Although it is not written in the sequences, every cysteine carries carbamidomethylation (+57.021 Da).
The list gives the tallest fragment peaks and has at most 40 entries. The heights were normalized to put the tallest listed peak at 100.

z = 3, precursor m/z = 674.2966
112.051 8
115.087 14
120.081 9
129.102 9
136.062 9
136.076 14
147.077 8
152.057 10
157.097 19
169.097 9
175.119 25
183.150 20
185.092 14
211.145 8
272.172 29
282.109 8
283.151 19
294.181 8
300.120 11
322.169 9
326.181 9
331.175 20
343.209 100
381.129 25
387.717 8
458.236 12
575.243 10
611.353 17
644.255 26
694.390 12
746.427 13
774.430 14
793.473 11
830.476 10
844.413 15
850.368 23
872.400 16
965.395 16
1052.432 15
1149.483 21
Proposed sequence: GRS(+79.97)PPSPLPSDGGYDDPAR [0.55]; GRSPPS(+79.97)PLPSDGGYDDPAR [0.45]
Taxon: Neurospora crassa
Measured neutral mass: 2019.868 Da
Annotated peaks, taking the likeliest candidate: y3 = 343.209; b6-H2O = 644.255; b3 = 381.129; y1 = 175.119; y8 = 850.368; y11 = 1149.483; b7-H3PO4++ = 331.175; int. PL-CO = 183.150; b3-H3PO4 = 283.151; int. PS-CO = 157.097; y9 = 965.395; b8 = 872.400; y10 = 1052.432; a8 = 844.413; imm. Y = 136.076; b8-H3PO4 = 774.430; int. PS = 185.092; y4 = 458.236; int. PSD = 300.120; int. PA = 169.097; y3-NH3 = 326.181; b8-H3PO4++ = 387.717; int. PSD-H2O = 282.109; int. PL = 211.145

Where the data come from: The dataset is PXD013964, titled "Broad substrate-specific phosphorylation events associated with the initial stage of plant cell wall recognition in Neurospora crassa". The analysed material came from Neurospora crassa. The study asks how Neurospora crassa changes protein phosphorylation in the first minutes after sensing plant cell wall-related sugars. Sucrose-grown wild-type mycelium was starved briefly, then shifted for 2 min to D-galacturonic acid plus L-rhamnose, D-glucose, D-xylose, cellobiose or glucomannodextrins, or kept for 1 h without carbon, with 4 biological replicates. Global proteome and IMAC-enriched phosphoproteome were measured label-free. enzyme=trypsin. Data were collected on Q Exactive.